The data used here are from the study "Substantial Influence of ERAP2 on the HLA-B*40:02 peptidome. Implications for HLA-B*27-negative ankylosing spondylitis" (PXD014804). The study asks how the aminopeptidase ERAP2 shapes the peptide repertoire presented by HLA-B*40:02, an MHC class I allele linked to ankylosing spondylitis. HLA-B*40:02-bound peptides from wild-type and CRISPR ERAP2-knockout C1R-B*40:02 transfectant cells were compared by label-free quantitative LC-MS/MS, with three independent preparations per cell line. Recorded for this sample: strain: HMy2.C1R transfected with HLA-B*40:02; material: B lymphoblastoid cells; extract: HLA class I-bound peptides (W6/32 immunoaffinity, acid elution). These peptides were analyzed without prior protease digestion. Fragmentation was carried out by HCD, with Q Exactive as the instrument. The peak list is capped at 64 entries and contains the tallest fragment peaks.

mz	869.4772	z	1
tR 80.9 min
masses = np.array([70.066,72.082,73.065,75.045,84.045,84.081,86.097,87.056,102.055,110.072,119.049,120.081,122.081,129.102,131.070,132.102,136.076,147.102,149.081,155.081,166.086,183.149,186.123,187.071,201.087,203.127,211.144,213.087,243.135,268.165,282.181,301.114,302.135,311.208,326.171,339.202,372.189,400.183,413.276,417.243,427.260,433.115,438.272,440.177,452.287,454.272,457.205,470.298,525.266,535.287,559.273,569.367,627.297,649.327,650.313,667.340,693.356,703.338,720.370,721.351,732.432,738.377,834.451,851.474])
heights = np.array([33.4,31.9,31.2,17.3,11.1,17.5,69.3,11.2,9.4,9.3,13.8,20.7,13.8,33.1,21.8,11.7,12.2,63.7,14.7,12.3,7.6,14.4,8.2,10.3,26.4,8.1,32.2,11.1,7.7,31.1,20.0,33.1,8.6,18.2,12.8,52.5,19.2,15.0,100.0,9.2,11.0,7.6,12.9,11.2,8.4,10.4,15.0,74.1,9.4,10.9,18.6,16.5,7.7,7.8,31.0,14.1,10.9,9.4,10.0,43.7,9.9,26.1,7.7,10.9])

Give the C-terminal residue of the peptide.
L/I, leucine or isoleucine.

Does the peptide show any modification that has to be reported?
No.

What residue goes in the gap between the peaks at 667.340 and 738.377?
Between the peaks lies a gap of 71.037, matching alanine (A), for which the residue mass is 71.037.

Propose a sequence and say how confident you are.
GENVGPLAL
Assignment confidence: near certain, 99%

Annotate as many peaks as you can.
70.066	immonium P
72.082	immonium V
84.045	immonium E-H2O
86.097	immonium L/I
87.056	immonium N
102.055	immonium E
132.102	y1
155.081	internal GP
183.149	internal PL-CO
187.071	b2
211.144	internal PL
268.165	internal GPL
282.181	internal PLA
301.114	b3
339.202	internal GPLA
372.189	a4
400.183	b4
413.276	y4
440.177	b5-NH3
457.205	b5
470.298	y5
569.367	y6
649.327	b7-H2O
650.313	b7-NH3
667.340	b7
720.370	b8-H2O
721.351	b8-NH3
738.377	b8

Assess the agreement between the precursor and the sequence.
The calculated value is m/z 869.4727, and the resulting error is +5.2 ppm.